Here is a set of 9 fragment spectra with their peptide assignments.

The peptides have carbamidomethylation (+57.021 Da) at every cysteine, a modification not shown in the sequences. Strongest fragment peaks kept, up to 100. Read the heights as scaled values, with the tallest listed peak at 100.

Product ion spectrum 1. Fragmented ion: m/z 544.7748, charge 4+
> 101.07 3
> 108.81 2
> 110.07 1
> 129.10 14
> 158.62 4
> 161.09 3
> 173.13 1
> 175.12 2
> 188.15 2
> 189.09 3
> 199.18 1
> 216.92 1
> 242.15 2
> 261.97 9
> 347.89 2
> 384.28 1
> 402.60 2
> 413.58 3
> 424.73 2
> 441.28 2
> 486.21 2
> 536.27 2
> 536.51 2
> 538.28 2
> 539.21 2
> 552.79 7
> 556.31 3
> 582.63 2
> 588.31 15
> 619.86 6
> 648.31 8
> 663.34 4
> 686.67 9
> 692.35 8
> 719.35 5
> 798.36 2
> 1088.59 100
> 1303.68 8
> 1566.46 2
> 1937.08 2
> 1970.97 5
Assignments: 175.12 (y1); 552.79 (y9++); 588.31 (y10++); 1303.68 (y11); 663.34 (y17+++); 692.35 (y18+++); 189.09 (b2); 1970.97 (y17-NH3); 798.36 (b7-H2O); 161.09 (a2); 101.07 (Q immonium)
Putative peptide: TSLRDENGQAIRVETSM(+15.99)PR (prob. 90%)
Formula: C87H150N30O33S; Bonds covered: 6 of 18; Species: Escherichia coli

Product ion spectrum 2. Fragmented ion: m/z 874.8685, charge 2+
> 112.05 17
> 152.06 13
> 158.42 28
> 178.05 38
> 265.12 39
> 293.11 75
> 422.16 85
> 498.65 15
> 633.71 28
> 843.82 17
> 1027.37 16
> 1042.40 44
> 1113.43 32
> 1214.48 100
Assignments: 1042.40 (y9); 1113.43 (y10); 1214.48 (y11); 293.11 (b2); 422.16 (b3); 265.12 (a2)
Putative peptide: YEEITASCSCGNVMK (prob. 90%)
Formula: C70H113N19O27S3; Bonds covered: 5 of 14; Species: Escherichia coli

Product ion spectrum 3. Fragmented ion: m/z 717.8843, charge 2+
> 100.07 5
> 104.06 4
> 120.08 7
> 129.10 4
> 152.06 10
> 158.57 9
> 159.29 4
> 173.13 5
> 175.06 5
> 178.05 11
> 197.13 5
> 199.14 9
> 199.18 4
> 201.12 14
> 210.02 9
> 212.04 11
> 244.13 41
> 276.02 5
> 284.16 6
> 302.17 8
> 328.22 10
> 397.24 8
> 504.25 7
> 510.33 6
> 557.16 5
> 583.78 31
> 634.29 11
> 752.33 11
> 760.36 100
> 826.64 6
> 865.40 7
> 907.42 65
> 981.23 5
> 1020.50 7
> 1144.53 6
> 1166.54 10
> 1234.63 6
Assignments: 760.36 (y7); 907.42 (y8); 1020.50 (y9); 1234.63 (y11); 201.12 (b2); 302.17 (b3); 284.16 (b3-H2O); 397.24 (b4-H2O); 510.33 (b5-H2O); 173.13 (a2); 328.22 (TLL internal); 120.08 (F immonium)
Putative peptide: TVTLLFPSTGENR (prob. 90%)
Formula: C63H103N17O21; Bonds covered: 5 of 12; Species: Escherichia coli

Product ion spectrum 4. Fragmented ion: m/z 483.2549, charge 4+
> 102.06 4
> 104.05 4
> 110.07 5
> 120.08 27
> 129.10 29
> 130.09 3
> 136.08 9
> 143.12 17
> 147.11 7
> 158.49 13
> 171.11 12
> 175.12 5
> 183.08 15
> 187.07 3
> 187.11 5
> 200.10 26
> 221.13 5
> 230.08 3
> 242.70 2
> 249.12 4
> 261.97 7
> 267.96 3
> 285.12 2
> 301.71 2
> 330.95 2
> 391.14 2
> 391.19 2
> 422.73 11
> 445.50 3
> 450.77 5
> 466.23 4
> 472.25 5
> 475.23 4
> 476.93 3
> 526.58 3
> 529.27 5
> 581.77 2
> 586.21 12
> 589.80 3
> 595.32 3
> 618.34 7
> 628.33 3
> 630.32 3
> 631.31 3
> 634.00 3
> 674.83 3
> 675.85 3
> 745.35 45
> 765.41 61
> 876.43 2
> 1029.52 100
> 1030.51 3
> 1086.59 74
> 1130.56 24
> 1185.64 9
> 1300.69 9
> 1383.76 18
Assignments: 147.11 (y1); 450.77 (y8++); 1086.59 (y10); 1185.64 (y11); 1300.69 (y12); 472.25 (b4); 529.27 (b5); 630.32 (b6); 745.35 (b7); 129.10 (y1-H2O); 130.09 (y1-NH3); 221.13 (y4-H2O++); 102.06 (E immonium)
Putative peptide: SRLDGTDVGETALRPSQK (prob. 90%)
Formula: C79H136N26O30; Bonds covered: 7 of 17; Species: Escherichia coli

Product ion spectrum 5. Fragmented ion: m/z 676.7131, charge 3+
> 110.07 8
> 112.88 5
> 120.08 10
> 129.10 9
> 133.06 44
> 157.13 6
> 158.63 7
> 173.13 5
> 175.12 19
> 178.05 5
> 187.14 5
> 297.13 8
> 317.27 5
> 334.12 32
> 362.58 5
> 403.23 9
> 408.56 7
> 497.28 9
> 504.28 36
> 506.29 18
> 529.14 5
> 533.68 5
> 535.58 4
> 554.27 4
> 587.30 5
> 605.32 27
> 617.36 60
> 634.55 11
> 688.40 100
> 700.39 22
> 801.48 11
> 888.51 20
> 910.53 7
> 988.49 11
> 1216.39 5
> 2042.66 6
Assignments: 175.12 (y1); 403.23 (y3); 504.28 (y4); 617.36 (y5); 688.40 (y6); 801.48 (y7); 888.51 (y8); 587.30 (b5); 700.39 (b6); 910.53 (b8); 506.29 (b9++); 497.28 (b9-H2O++); 605.32 (b11-H2O++); 173.13 (a2)
Putative peptide: LSEKELPLTESLALTIDR (prob. 99%)
Formula: C89H154N22O31; Bonds covered: 11 of 17; Species: Escherichia coli

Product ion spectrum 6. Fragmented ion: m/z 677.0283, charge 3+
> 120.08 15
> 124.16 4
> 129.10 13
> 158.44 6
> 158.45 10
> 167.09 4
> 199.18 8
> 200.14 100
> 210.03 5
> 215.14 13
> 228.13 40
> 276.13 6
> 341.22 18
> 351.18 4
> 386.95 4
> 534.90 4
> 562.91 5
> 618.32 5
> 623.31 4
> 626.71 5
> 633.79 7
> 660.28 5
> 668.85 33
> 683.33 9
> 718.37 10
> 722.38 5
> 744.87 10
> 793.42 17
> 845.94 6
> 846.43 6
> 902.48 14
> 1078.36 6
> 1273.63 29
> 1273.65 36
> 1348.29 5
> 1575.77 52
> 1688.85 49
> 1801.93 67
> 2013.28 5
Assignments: 1273.65 (y11); 744.87 (y13++); 1575.77 (y14); 1688.85 (y15); 1801.93 (y16); 228.13 (b2); 341.22 (b3); 129.10 (y1-H2O); 200.14 (a2)
Putative peptide: NIILSSQPGTDDRVTWVK (prob. 90%)
Formula: C89H145N25O29; Bonds covered: 5 of 17; Species: Escherichia coli

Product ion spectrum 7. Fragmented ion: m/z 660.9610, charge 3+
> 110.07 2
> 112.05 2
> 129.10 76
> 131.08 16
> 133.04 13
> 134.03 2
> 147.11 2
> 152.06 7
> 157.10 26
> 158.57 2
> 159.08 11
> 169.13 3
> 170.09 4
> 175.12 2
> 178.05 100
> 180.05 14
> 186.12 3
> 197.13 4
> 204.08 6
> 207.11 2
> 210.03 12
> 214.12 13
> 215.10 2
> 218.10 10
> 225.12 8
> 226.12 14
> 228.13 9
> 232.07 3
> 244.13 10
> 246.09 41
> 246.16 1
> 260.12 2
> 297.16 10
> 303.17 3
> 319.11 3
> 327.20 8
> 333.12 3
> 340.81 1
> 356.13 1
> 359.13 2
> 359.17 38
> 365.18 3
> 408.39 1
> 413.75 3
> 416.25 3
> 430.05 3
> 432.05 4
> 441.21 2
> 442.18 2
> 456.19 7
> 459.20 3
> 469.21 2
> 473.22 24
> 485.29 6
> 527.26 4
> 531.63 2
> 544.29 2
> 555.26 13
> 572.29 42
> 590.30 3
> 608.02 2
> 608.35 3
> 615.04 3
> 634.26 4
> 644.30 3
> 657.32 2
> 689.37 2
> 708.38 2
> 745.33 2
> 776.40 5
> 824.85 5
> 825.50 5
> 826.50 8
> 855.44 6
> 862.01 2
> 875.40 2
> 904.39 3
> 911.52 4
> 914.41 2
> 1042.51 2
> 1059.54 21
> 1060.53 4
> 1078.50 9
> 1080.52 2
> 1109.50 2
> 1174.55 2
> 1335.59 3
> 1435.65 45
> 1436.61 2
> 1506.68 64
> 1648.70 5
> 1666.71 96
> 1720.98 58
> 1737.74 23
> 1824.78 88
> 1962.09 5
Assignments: 147.11 (y1); 708.38 (y5); 855.44 (y6); 1059.54 (y8); 1174.55 (y9); 1435.65 (y11); 1506.68 (y12); 1666.71 (y13); 1737.74 (y14); 1824.78 (y15); 157.10 (b2); 244.13 (b3); 1042.51 (y8-NH3); 745.33 (y12-NH3++); 1648.70 (y13-H2O); 824.85 (y13-H2O++); 904.39 (y15-NH3++); 226.12 (b3-H2O); 297.16 (b4-H2O); 129.10 (a2); 131.08 (SA-CO internal); 159.08 (SA internal); 204.08 (AC-CO internal); 232.07 (AC internal); 319.11 (SAC internal); 333.12 (CAT internal); 133.04 (C(cam) immonium)
Putative peptide: GVSACATCDGFFYRNQK (prob. 99%)
Formula: C84H125N25O27S2; Bonds covered: 10 of 16; Species: Escherichia coli

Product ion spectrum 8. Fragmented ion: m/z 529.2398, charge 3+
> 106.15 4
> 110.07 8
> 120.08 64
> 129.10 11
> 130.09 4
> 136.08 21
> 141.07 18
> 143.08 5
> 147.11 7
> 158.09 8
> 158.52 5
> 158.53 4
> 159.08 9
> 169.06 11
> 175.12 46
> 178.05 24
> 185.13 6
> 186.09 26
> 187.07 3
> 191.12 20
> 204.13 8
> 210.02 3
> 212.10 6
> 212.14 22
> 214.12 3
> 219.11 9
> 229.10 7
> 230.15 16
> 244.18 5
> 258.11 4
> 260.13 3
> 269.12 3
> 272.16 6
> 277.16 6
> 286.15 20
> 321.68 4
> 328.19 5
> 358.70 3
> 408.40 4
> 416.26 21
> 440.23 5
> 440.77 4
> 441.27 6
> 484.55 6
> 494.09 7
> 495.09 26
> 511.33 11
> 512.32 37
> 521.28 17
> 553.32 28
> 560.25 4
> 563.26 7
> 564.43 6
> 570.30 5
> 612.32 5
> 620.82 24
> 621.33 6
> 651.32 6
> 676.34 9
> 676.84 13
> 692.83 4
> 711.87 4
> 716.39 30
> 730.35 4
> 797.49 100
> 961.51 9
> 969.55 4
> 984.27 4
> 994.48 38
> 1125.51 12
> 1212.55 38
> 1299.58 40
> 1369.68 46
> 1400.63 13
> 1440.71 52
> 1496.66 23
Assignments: 175.12 (y1); 416.26 (y3); 553.32 (y4); 277.16 (y4++); 716.39 (y5); 358.70 (y5++); 440.23 (y6++); 994.48 (y7); 1125.51 (y8); 563.26 (y8++); 1212.55 (y9); 1299.58 (y10); 1400.63 (y11); 186.09 (b2); 1496.66 (y12-H2O); 169.06 (b2-NH3); 269.12 (b3-H2O); 158.09 (a2); 110.07 (H immonium); 136.08 (Y immonium)
Putative peptide: ANTSSMDYYHQLR (prob. 99%)
Formula: C67H100N20O23S; Bonds covered: 10 of 12; Species: Escherichia coli

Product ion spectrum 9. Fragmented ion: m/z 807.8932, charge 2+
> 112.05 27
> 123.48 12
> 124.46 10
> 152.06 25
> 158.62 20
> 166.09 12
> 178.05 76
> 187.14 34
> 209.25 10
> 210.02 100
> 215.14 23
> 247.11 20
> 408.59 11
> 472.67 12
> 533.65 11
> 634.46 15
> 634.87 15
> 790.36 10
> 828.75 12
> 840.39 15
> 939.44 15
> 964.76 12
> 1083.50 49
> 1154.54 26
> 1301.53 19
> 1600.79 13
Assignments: 840.39 (y7); 939.44 (y8); 1083.50 (y10); 1154.54 (y11); 215.14 (b2); 187.14 (a2)
Putative peptide: TIVM(+15.99)AGSVTDNFSTR (prob. 90%)
Formula: C67H111N19O25S; Bonds covered: 5 of 14; Species: Escherichia coli

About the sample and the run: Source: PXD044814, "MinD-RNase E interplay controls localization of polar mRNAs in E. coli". The sample material stems from Escherichia coli. The study asks which proteins localize E. coli mRNAs to the cell poles. Polar transcripts tagged with MS2 binding sites, or an untagged binding-site control, were expressed in a minicell-producing strain. Proteins bound to MS2-GFP were pulled down from purified minicells with anti-GFP and identified by LC-MS/MS. The protease used was trypsin. These spectra were measured on Q Exactive Plus. Fragment peaks have been charge-reduced to 1+ wherever their charge could be determined.